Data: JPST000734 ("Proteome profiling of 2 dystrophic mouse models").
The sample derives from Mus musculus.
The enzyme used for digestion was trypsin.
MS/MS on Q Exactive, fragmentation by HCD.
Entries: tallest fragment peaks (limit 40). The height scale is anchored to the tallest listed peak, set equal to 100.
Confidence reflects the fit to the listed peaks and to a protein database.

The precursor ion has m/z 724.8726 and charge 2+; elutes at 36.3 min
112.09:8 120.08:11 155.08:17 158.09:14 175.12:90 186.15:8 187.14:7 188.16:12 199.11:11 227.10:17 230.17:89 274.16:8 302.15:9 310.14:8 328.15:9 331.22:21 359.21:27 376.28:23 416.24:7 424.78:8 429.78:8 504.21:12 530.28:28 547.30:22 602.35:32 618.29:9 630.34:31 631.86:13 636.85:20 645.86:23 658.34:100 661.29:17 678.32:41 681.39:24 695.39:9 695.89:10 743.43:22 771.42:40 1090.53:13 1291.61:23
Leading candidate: [TMT6plex]-EGNQIPGFSDR
Match confidence: firm, 99%
Competing matches: none found
Formula: C59[13C]4H98N17[15N]O21
Backbone bonds with an ion: 6 of 10
Protein's organism: Mus musculus
Peak labels:
112.09 8 immonium R-NH3
120.08 11 immonium F
155.08 17 int. PG
158.09 14 y1-NH3
175.12 90 y1
186.15 8 ?
187.14 7 ?
188.16 12 ?
199.11 11 ?
227.10 17 ?
230.17 89 cleaved tag
274.16 8 ?
302.15 9 int. PGF
310.14 8 ?
328.15 9 ?
331.22 21 a1
359.21 27 b1
376.28 23 ?
416.24 7 b2
424.78 8 ?
429.78 8 ?
504.21 12 int. PGFSD
530.28 28 b3
547.30 22 ?
602.35 32 ?
618.29 9 ?
630.34 31 a4
631.86 13 ?
636.85 20 ?
645.86 23 ?
658.34 100 b4
661.29 17 y6-NH3
678.32 41 y6
681.39 24 ?
695.39 9 ?
695.89 10 ?
743.43 22 a5
771.42 40 b5
1090.53 13 y10
1291.61 23 ?